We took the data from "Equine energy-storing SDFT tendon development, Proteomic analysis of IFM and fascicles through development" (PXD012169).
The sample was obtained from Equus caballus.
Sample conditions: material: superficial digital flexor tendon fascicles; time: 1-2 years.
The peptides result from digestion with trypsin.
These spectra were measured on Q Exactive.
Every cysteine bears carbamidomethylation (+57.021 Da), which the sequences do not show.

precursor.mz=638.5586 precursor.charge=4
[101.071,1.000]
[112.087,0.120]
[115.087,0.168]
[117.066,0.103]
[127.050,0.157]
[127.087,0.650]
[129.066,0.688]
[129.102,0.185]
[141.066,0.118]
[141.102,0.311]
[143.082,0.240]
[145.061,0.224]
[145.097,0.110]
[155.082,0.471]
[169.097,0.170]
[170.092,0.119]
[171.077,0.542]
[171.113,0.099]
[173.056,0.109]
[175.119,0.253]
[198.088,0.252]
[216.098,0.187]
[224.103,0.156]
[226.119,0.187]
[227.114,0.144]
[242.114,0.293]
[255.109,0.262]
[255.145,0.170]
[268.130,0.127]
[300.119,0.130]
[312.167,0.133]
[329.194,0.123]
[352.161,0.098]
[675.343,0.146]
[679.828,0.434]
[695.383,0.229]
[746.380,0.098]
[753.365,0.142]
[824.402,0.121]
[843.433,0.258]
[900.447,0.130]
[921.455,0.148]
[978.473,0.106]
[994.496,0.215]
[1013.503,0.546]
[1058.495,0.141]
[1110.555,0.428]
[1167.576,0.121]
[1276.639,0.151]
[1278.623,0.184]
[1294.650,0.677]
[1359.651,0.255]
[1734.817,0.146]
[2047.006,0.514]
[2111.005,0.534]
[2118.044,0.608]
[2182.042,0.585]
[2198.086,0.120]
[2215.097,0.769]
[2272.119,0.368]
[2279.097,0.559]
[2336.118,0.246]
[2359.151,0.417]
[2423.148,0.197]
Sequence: unassigned